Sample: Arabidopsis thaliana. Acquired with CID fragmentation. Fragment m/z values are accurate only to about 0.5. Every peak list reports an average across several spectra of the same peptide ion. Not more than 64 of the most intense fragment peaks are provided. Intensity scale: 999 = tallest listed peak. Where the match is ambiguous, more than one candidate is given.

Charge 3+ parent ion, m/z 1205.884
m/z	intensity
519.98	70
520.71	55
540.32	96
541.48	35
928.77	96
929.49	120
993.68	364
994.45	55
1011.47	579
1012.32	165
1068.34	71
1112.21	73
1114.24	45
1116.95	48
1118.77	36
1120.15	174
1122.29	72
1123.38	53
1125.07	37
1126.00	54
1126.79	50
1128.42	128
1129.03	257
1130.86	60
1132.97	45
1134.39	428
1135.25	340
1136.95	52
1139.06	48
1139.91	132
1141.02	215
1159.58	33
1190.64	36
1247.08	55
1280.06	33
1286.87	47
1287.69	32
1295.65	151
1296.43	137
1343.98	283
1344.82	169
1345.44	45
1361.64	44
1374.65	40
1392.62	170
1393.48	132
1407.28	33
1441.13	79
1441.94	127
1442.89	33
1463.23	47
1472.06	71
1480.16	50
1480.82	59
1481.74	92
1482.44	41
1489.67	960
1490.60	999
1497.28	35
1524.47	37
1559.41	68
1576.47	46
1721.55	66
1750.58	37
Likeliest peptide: (me2)-STS(ph)SS(ph)PPPPPPSSSLPQQEQEQ(deam)DQQQLPLRR
Match probability: 15%
Alternatives: (me2)-STS(ph)SS(ph)PPPPPPSSSLPQQEQ(deam)EQDQQQLPLRR (15%); (me2)-STS(ph)SS(ph)PPPPPPSSSLPQQ(deam)EQEQDQQQLPLRR (15%); (me2)-STS(ph)SS(ph)PPPPPPSSSLPQ(deam)QEQEQDQQQLPLRR (10%)
The fragments leave the site open.
Fragment assignments for the leading candidate: 519.98: y8 2+, 540.32: b5-H3PO4, 928.77: y24 3+, 929.49: b8, 993.68: y26 3+, 1011.47: y16 2+, 1068.34: y17 2+, 1118.77: b21-H3PO4 2+, 1247.08: y21 2+, 1295.65: y22 2+, 1343.98: y23 2+, 1392.62: y24 2+, 1441.13: y25 2+, 1481.74: b26 2+ or b14, 1489.67: y26 2+, 1524.47: y27-H3PO4 2+